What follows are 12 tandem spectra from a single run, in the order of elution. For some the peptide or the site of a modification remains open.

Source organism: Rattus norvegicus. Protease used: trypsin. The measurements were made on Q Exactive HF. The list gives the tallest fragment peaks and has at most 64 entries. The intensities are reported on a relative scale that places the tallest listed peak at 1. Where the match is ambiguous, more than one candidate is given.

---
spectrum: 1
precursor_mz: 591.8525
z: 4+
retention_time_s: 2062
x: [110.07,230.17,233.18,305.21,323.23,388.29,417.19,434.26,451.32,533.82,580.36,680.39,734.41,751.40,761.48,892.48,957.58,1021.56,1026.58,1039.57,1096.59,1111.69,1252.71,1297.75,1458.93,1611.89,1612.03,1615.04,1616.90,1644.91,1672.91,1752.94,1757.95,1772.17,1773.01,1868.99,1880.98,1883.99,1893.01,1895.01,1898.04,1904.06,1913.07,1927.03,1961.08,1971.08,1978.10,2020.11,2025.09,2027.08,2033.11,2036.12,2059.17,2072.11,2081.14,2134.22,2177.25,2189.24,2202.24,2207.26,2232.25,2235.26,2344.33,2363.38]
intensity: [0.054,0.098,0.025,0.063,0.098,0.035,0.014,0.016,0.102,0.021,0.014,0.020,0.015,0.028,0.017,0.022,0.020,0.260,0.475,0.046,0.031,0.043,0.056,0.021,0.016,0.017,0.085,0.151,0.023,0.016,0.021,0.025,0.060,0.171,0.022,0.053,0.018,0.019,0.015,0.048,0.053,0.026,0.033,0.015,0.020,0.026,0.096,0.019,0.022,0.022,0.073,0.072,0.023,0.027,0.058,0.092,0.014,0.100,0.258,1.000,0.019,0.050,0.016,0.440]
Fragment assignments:
m/z 451.32: y_1
m/z 680.39: y_3
m/z 434.26: b_1
m/z 533.82: b_4^2+
m/z 1252.71: b_6
m/z 305.21: cleaved tag
Candidate peptides:
1) [TMTpro]-Q[Deamidated]K[TMTpro]AEADK[TMTpro]NDK[TMTpro] (confidence 0.65)

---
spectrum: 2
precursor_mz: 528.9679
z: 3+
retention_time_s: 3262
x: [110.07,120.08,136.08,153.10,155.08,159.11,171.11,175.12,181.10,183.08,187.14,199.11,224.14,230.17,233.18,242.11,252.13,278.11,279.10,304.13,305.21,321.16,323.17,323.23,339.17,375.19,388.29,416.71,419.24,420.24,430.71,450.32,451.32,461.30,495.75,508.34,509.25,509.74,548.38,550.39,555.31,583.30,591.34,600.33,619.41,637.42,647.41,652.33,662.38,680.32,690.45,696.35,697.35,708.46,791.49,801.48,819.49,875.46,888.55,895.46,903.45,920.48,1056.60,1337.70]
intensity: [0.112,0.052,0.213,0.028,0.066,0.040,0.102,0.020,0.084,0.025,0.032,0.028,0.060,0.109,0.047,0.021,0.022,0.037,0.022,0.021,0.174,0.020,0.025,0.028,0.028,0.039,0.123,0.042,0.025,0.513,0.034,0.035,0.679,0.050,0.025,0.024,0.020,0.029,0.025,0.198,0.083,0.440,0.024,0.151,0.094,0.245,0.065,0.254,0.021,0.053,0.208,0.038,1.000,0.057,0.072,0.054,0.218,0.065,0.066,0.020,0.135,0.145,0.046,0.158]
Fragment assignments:
m/z 451.32: y_1
m/z 550.39: y_2
m/z 637.42: y_3
m/z 708.46: y_4
m/z 791.49: y_5
m/z 888.55: y_6
m/z 420.24: b_1
m/z 583.30: b_2
m/z 697.35: b_3
m/z 619.41: y_3-H2O
m/z 690.45: y_4-H2O
m/z 680.32: b_3-NH3
m/z 555.31: a_2
m/z 153.10: int(PT[Dehydrated]-CO)
m/z 155.08: int(T[Dehydrated]A)
m/z 181.10: int(PT[Dehydrated])
m/z 242.11: int(T[Dehydrated]AS)
m/z 252.13: int(PT[Dehydrated]A)
m/z 278.11: int(YN)
m/z 339.17: int(PT[Dehydrated]AS)
m/z 136.08: Imm-Y
m/z 305.21: cleaved tag
Candidate peptides:
1) [TMTpro]-DYNPT[Dehydrated]ASVK[TMTpro] (confidence 0.80)
2) [TMTpro]-DYNPTAS[Dehydrated]VK[TMTpro] (confidence 0.10)
Localization is not certain.

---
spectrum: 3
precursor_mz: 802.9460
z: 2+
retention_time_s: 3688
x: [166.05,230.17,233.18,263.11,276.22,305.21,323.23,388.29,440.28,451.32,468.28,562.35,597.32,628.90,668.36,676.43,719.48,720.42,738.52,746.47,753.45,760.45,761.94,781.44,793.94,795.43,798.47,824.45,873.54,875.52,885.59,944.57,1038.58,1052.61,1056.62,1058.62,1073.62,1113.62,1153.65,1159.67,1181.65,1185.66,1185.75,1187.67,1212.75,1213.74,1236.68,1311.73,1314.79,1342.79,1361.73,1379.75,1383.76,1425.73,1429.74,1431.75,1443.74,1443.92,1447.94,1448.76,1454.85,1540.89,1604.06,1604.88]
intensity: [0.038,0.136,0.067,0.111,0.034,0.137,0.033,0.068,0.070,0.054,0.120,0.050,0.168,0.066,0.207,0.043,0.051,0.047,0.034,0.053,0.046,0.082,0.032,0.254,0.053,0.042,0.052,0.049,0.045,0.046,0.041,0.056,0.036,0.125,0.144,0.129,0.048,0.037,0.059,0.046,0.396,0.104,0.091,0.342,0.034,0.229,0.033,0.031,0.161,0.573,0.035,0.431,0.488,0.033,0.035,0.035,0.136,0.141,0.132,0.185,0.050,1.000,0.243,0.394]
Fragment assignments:
m/z 166.05: y_1
m/z 263.11: y_2
m/z 824.45: y_4
m/z 468.28: b_1
m/z 597.32: b_2
m/z 668.36: b_3
m/z 781.44: b_4
m/z 1213.74: b_5
m/z 1342.79: b_6
m/z 720.42: b_7^2+
m/z 760.45: y_4-CH4SO
m/z 873.54: y_5-CH4SO
m/z 944.57: y_6-CH4SO
m/z 1073.62: y_7-CH4SO
m/z 440.28: a_1
m/z 753.45: a_4
m/z 1185.75: a_5
m/z 1314.79: a_6
m/z 793.94: precursor-H2O^2+
m/z 1604.88: precursor
m/z 746.47: int(EALK[TMTpro])
m/z 305.21: cleaved tag
Candidate peptides:
1) [TMTpro]-YEALK[TMTpro]EPM[Oxidation] (confidence 0.99)
Modifications: a TMTpro tag on the N-terminus, a TMTpro tag on K5 and oxidation on M8
Explained intensity: 36%

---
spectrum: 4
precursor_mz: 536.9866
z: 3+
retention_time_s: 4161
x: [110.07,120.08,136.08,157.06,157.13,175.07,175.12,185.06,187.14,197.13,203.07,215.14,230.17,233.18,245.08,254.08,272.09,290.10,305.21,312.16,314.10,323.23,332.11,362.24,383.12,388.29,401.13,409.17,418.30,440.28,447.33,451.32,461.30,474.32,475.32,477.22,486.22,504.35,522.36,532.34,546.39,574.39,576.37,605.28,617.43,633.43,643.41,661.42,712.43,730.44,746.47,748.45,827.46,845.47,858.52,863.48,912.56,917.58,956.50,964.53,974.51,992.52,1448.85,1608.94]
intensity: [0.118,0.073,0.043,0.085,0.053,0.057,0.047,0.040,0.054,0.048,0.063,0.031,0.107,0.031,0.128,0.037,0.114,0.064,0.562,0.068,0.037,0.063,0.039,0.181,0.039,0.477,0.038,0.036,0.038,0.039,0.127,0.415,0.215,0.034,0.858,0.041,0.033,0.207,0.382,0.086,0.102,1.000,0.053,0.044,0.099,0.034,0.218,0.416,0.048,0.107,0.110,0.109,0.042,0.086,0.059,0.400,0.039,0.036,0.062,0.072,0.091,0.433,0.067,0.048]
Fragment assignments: no ion series assigned
Candidate peptides: no confident match

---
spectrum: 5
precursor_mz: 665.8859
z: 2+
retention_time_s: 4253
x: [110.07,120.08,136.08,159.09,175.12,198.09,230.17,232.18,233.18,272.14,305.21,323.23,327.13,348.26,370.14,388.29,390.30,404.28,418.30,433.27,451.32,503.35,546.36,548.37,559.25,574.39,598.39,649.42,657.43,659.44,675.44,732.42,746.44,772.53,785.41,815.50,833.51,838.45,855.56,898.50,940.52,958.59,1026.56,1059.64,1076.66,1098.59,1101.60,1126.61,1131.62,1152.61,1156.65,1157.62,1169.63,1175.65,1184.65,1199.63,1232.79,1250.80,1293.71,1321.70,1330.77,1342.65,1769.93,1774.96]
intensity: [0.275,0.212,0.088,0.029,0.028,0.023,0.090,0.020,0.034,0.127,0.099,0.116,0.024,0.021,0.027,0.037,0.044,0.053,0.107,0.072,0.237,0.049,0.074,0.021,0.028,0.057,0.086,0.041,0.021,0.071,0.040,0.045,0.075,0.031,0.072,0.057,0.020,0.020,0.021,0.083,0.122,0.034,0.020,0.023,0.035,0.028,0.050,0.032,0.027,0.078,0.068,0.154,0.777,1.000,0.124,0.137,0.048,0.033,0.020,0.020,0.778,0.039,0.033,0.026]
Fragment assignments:
m/z 175.12: y_1
m/z 272.14: y_2
m/z 559.25: y_5
m/z 785.41: y_7
m/z 898.50: y_8
m/z 433.27: b_1
m/z 546.36: b_2
m/z 659.44: b_3
m/z 772.53: b_4
m/z 1059.64: b_7
m/z 1156.65: b_8
m/z 370.14: y_3-NH3
m/z 855.56: b_5-H2O
m/z 1330.77: precursor
m/z 305.21: cleaved tag
Candidate peptides:
1) [TMTpro]-QLLLTADD[Dehydrated]R (confidence 0.40)

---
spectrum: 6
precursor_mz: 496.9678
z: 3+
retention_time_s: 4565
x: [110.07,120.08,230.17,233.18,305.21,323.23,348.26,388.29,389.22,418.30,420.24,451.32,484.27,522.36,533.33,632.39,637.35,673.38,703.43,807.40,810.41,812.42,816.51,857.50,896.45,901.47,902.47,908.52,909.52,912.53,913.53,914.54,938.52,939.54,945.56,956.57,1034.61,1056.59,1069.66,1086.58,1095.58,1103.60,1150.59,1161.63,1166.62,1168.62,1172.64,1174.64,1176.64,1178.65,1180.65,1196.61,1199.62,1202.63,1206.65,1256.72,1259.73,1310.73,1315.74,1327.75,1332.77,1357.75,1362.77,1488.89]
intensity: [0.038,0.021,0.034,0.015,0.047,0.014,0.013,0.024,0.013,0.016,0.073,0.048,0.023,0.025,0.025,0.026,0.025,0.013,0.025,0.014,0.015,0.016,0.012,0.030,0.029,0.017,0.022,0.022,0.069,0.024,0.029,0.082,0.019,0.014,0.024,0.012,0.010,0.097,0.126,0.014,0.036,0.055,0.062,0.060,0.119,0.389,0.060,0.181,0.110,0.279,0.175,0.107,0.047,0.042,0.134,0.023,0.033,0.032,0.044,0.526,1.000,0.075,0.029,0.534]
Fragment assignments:
m/z 451.32: y_1
m/z 522.36: y_2
m/z 673.38: y_3
m/z 857.50: y_5
m/z 956.57: y_6
m/z 1069.66: y_7
m/z 420.24: b_1
m/z 533.33: b_2
m/z 632.39: b_3
m/z 703.43: b_4
m/z 816.51: b_5
m/z 939.54: y_6-NH3
m/z 1488.89: precursor
m/z 305.21: cleaved tag
Candidate peptides:
1) [TMTpro]-DLVAIEAK[TMTpro] + a sodium ion in place of a proton (+21.982 Da) (site open) (confidence 0.40)

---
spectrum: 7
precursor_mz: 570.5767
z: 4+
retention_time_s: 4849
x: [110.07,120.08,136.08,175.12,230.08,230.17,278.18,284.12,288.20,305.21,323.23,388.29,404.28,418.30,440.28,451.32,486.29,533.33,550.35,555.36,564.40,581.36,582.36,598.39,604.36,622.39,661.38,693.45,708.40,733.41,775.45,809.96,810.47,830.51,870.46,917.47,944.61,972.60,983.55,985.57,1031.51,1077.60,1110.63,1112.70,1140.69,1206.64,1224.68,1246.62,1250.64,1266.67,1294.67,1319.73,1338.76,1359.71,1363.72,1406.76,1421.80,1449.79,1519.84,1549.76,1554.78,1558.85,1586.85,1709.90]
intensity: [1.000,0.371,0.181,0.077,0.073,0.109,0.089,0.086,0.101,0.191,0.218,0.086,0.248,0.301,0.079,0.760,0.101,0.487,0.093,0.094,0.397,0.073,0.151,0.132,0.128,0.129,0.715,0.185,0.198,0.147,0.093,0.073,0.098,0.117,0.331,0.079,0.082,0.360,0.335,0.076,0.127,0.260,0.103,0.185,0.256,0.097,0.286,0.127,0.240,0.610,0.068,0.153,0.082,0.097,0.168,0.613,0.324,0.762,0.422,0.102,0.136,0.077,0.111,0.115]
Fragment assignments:
m/z 451.32: y_1
m/z 564.40: y_2
m/z 693.45: y_3
m/z 830.51: y_4
m/z 1206.64: y_7
m/z 1319.73: y_8
m/z 1406.76: y_9
m/z 1519.84: y_10
m/z 809.96: y_11^2+
m/z 404.28: b_1
m/z 533.33: b_2
m/z 661.38: b_3
m/z 1224.68: b_8
m/z 1449.79: b_10
m/z 1586.85: b_11
m/z 1421.80: a_10
m/z 1558.85: a_11
m/z 110.07: Imm-H
m/z 305.21: cleaved tag
m/z 810.47: y_11^2+ isotope
Candidate peptides:
1) [TMTpro]-VEQVLSLEPQHELK[TMTpro] and a sodium ion in place of a proton (+21.982 Da), position not fixed by the fragments (confidence 0.90)

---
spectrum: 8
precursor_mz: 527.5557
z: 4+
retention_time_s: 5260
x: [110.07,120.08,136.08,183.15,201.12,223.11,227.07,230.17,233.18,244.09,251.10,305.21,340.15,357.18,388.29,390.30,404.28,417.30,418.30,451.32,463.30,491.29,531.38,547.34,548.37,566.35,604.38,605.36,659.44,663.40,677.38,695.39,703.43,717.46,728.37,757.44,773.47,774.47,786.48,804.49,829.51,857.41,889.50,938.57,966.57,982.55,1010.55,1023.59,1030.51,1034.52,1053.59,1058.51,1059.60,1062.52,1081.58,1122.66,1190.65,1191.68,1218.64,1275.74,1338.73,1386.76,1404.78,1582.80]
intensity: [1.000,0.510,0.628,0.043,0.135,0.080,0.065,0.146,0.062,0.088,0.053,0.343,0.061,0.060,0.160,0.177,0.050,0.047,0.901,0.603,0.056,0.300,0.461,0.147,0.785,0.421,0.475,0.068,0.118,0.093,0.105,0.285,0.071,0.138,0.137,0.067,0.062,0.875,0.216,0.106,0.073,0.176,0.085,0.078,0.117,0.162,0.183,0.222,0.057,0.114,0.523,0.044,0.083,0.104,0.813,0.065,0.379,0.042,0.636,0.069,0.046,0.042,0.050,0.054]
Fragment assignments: no ion series assigned
Candidate peptides: unassigned

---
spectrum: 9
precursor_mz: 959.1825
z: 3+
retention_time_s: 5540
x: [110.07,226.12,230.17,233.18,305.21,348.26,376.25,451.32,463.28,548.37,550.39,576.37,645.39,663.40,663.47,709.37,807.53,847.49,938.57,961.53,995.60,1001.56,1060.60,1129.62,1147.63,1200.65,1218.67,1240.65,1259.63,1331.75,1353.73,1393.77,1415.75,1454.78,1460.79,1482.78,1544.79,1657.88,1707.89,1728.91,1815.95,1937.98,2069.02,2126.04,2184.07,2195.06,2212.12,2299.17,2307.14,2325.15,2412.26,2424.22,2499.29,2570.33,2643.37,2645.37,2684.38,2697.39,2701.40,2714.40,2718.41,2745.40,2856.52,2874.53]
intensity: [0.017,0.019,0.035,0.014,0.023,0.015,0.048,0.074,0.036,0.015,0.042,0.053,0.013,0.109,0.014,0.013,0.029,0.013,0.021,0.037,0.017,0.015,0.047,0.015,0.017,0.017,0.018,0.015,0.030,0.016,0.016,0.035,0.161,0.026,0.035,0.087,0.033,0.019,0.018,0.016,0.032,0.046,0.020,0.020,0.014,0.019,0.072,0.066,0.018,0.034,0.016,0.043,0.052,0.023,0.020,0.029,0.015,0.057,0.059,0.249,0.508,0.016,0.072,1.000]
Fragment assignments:
m/z 451.32: y_1
m/z 550.39: y_2
m/z 663.47: y_3
m/z 807.53: y_5
m/z 938.57: y_6
m/z 1393.77: y_10
m/z 1544.79: y_11
m/z 1657.88: y_12
m/z 1728.91: y_13
m/z 1815.95: y_14
m/z 376.25: b_1
m/z 463.28: b_2
m/z 576.37: b_3
m/z 663.40: b_4
m/z 847.49: b_6
m/z 961.53: b_7
m/z 1060.60: b_8
m/z 1147.63: b_9
m/z 1218.67: b_10
m/z 1331.75: b_11
m/z 1482.78: b_12
m/z 1707.89: b_14
m/z 1937.98: b_16
m/z 2069.02: b_17
m/z 2126.04: b_18
m/z 645.39: b_4-H2O
m/z 1129.62: b_9-H2O
m/z 1200.65: b_10-H2O
m/z 2195.06: b_19-H2O
m/z 348.26: a_1
m/z 548.37: a_3
m/z 1454.78: a_12
m/z 305.21: cleaved tag
Candidate peptides:
1) [TMTpro]-ASISPSNVSALEPQTEMGSIVK[TMTpro] with a sodium ion in place of a proton (+21.982 Da); the site is not settled (confidence 0.90)

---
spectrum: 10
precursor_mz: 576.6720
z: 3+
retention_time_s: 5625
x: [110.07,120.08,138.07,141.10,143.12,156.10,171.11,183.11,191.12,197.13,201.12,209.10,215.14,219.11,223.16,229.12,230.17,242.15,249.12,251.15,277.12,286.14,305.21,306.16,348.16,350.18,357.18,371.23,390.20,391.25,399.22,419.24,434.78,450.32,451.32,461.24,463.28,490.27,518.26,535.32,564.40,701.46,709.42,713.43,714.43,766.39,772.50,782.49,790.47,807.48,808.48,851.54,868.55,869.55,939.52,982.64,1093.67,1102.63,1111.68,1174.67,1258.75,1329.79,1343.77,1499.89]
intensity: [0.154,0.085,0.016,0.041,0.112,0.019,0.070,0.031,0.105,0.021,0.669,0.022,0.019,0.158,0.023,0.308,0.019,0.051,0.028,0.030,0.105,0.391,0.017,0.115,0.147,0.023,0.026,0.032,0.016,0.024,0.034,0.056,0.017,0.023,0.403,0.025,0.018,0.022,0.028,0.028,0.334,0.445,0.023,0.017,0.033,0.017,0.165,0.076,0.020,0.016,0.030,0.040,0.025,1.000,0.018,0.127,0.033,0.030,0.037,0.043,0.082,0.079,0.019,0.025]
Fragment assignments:
m/z 451.32: y_1
m/z 564.40: y_2
m/z 701.46: y_3
m/z 772.50: y_4
m/z 869.55: y_5
m/z 982.64: y_6
m/z 1111.68: y_7
m/z 1258.75: y_8
m/z 1329.79: y_9
m/z 1499.89: y_11
m/z 229.12: b_2
m/z 286.14: b_3
m/z 399.22: b_4
m/z 1093.67: y_7-H2O
m/z 713.43: y_10-NH3^2+
m/z 201.12: a_2
m/z 371.23: a_4
m/z 143.12: int(LG-CO)
m/z 171.11: int(LG)
m/z 191.12: int(AF-CO)
m/z 209.10: int(AH)
m/z 219.11: int(AF)
m/z 223.16: int(HI-CO)
m/z 242.15: int(GLA)
m/z 249.12: int(FE-CO)
m/z 251.15: int(HI)
m/z 277.12: int(FE)
m/z 306.16: int(PAH)
m/z 348.16: int(AFE)
m/z 390.20: int(FEI)
m/z 419.24: int(IPAH)
m/z 461.24: int(LAFE)
m/z 110.07: Imm-H
m/z 120.08: Imm-F
m/z 305.21: cleaved tag
Candidate peptides:
1) DLGLAFEIPAHIK[TMTpro] (confidence 0.99)
Modifications: a TMTpro tag on K13
Explained intensity: 88%

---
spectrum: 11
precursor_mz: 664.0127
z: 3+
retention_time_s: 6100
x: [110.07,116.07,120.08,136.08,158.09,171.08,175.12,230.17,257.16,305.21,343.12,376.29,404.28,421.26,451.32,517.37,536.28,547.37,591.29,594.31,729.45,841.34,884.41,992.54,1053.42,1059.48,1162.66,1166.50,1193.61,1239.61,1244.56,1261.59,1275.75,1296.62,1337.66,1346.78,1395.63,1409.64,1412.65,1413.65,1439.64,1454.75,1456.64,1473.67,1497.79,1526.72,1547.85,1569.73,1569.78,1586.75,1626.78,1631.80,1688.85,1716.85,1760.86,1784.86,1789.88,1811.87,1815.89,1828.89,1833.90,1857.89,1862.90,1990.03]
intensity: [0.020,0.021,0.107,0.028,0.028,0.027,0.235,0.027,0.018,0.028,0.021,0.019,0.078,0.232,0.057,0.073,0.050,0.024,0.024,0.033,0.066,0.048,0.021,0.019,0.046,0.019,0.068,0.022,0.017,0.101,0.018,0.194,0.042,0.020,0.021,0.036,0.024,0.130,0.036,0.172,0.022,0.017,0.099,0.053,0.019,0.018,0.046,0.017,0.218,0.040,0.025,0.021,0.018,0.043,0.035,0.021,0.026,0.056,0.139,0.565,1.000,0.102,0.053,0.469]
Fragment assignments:
m/z 175.12: y_1
m/z 421.26: y_3
m/z 536.28: y_4
m/z 992.54: y_8
m/z 1239.61: y_10
m/z 1473.67: y_12
m/z 1586.75: y_13
m/z 404.28: b_1
m/z 517.37: b_2
m/z 1454.75: b_10
m/z 1569.78: b_11
m/z 1716.85: b_12
m/z 158.09: y_1-NH3
m/z 257.16: y_2-NH3
m/z 1456.64: y_12-NH3
m/z 1569.73: y_13-NH3
m/z 376.29: a_1
m/z 1688.85: a_12
m/z 1990.03: precursor
m/z 120.08: Imm-F
m/z 305.21: cleaved tag
Candidate peptides:
1) [TMTpro]-VIPDC[Carbamidomethyl]SLTLEDFVR + a sodium ion in place of a proton (+21.982 Da) (site open) (confidence 0.90)

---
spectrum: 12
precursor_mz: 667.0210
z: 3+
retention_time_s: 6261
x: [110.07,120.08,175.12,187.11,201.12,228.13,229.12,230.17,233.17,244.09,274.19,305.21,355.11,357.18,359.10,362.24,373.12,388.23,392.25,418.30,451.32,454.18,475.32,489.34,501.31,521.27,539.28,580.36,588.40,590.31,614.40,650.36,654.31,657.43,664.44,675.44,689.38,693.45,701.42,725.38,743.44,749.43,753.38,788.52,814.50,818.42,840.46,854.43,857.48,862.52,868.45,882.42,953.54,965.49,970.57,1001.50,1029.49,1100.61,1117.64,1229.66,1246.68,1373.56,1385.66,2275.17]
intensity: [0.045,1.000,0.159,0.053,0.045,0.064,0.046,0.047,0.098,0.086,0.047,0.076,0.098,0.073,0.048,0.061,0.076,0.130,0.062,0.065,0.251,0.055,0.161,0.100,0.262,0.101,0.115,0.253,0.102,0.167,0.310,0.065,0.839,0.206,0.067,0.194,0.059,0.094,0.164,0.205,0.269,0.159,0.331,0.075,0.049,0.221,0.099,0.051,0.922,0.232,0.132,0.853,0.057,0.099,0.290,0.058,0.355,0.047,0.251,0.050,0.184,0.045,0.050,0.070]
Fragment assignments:
m/z 175.12: y_1
m/z 274.19: y_2
m/z 388.23: y_3
m/z 501.31: y_4
m/z 614.40: y_5
m/z 743.44: y_6
m/z 857.48: y_7
m/z 970.57: y_8
m/z 1117.64: y_9
m/z 1246.68: y_10
m/z 392.25: b_1
m/z 539.28: b_2
m/z 654.31: b_3
m/z 753.38: b_4
m/z 882.42: b_5
m/z 1029.49: b_6
m/z 1385.66: b_9
m/z 840.46: y_7-NH3
m/z 953.54: y_8-NH3
m/z 1100.61: y_9-NH3
m/z 1229.66: y_10-NH3
m/z 521.27: b_2-H2O
m/z 590.31: b_3-CH4SO
m/z 689.38: b_4-CH4SO
m/z 818.42: b_5-CH4SO
m/z 965.49: b_6-CH4SO
m/z 725.38: a_4
m/z 854.43: a_5
m/z 1001.50: a_6
m/z 201.12: int(VE-CO)
m/z 228.13: int(IN)
m/z 229.12: int(VE)
m/z 244.09: int(NE)
m/z 357.18: int(INE)
m/z 120.08: Imm-F
m/z 305.21: cleaved tag
Candidate peptides:
1) [TMTpro]-SM[Oxidation]DVEFINEILNVR (confidence 0.99)
Modifications: a TMTpro tag on the N-terminus and oxidation on M2
Explained intensity: 72%